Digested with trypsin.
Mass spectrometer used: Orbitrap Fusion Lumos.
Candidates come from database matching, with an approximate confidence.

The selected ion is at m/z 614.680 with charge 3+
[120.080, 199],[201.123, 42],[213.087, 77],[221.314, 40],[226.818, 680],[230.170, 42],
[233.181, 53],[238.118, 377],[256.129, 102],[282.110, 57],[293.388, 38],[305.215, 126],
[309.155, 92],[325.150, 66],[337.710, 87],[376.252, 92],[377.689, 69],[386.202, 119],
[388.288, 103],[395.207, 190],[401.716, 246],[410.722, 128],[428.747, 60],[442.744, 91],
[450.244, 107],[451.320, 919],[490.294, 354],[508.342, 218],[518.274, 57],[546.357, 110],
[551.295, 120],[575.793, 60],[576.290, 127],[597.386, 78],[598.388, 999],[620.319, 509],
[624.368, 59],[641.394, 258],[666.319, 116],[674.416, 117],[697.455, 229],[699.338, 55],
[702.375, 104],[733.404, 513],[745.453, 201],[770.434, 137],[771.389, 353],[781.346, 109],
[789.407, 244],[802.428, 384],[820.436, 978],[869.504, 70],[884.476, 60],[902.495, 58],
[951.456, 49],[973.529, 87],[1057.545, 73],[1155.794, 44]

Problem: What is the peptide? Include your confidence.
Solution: (+304.21)-ANPDSLAVEW(+3.99)K(+304.21)
Probability: 90%
Runners-up: none close

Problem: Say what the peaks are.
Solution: 305.215 cleaved tag; 376.252 b1; 451.320 y1; 490.294 b2; 624.368 y2-NH3; 641.394 y2; 702.375 b4; 770.434 y3; 771.389 b5-H2O; 789.407 b5; 869.504 y4; 884.476 b6-H2O; 902.495 b6; 973.529 b7

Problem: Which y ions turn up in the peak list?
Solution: y1, y2, y3 and y4.

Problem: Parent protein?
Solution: oxoglutarate dehydrogenase (succinyl-transferring) (sucA, Q6MJP2), residues 23 to 33.

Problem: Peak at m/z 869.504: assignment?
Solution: The signal at m/z 869.504 corresponds to y4, namely the last 4 residues (VEWK), charge 1+.